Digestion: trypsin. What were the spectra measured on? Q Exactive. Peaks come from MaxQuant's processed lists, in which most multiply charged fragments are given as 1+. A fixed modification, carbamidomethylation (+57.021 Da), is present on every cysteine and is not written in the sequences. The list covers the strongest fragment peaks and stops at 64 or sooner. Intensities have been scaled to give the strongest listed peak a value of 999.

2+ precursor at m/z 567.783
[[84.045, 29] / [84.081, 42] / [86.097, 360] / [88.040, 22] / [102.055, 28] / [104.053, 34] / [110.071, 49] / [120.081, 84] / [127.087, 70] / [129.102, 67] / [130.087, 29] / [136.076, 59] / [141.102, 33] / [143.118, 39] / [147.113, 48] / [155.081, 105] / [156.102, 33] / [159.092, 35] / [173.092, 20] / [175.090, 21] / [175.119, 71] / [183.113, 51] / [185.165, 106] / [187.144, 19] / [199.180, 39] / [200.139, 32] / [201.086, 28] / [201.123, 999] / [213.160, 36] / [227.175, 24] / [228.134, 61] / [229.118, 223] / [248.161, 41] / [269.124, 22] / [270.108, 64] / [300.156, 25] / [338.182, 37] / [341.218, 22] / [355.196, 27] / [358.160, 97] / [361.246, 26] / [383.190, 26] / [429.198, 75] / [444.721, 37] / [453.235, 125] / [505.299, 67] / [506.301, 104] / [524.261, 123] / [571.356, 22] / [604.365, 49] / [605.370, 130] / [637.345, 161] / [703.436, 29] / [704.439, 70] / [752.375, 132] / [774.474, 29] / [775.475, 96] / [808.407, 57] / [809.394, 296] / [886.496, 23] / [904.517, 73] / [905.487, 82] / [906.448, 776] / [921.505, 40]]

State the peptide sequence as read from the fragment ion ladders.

A neutral mass of 1133.551 Da follows from the precursor at m/z 567.783 with charge 2+.

Stepping through the y ions from the C-terminus, beginning from water plus a proton (19.018):
y1 175.119: +156.101 = R
y2 338.182: +163.063 = Y
y3 524.261: +186.079 = W
y4 637.345: +113.084 = L/I
y5 752.375: +115.030 = perhaps D
y6 809.394: +57.019 = G
y7 906.448: +97.054 = P
Last y ion to MH+: 228.11 = perhaps D + L/I, or E + V, or M + P (order unknown)

The b series is read from the N-terminus and starts from a proton (1.007):
b2 229.118: +228.111 = perhaps D + L/I, or E + V, or M + P (order unknown)
b4 383.190: +154.072 = perhaps G + P (order unknown)

Result: [228.111 Da]PG[115.030 Da]LWYR, incomplete where a mass is shown. Leu and Ile weigh the same, so both are written L.

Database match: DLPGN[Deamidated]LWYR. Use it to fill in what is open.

The gap of 228.111 is DL, calculated 228.111.
The gap of 115.030 is N[Deamidated], calculated 115.027.
Its calculated mass is 1133.551 Da, and the precursor gives 1133.551.

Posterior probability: 99%
Annotated peaks:
* 175.119 = y1
* 338.182 = y2
* 524.261 = y3
* 637.345 = y4
* 752.375 = y5
* 809.394 = y6
* 906.448 = y7
* 229.118 = b2
* 383.190 = b4
* 88.040 = a1
* 201.123 = a2
* 355.196 = a4
* 127.087 = int PG-CO
* 155.081 = int PG
* 270.108 = int PGN[Deamidated]
* 86.097 = imm L/I
* 136.076 = imm Y
* 159.092 = imm W